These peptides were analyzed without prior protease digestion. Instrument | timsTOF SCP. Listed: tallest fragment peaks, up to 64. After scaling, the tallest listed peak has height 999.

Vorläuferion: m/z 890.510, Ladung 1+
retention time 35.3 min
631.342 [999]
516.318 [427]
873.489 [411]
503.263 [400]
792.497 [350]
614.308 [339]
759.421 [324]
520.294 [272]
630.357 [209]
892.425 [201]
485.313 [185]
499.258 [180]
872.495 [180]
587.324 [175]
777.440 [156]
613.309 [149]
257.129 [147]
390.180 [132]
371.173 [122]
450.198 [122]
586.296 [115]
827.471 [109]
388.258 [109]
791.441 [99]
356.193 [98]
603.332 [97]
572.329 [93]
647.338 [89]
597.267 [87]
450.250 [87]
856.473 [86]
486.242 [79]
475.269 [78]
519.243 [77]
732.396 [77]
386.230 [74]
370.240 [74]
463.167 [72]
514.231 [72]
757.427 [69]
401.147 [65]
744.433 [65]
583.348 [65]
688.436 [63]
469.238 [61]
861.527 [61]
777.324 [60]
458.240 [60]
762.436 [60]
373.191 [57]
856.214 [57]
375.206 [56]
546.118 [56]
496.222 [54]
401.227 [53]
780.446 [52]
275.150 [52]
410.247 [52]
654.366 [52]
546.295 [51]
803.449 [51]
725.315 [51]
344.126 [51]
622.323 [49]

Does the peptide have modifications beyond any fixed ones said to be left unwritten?
Modifications to report: none.

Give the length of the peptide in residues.
8 amino acid residues.

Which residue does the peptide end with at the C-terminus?
Leucine or isoleucine (L/I).

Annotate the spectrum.
388.258 y3, 516.318 y5, 630.357 y6, 777.440 y7, 375.206 b3, 503.263 b5, 759.421 b7, 486.242 b5-NH3, 613.309 b6-H2O, 614.308 b6-NH3, 475.269 a5, 872.495 p-H2O, 873.489 p-NH3, 257.129 GAQ internal, 371.173 NGAQ internal, 390.180 FNGA internal

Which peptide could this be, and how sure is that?
LFNGAQKL - confident, 99%

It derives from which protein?
Protein transport protein Sec61 subunit alpha isoform 2 (SEC61A2, Q9H9S3), residues 111 to 118 (not unique: other genes encoding it, 1).

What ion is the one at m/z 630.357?
Ion y6 is the peak at m/z 630.357: the last 6 residues (NGAQKL), charge 1+.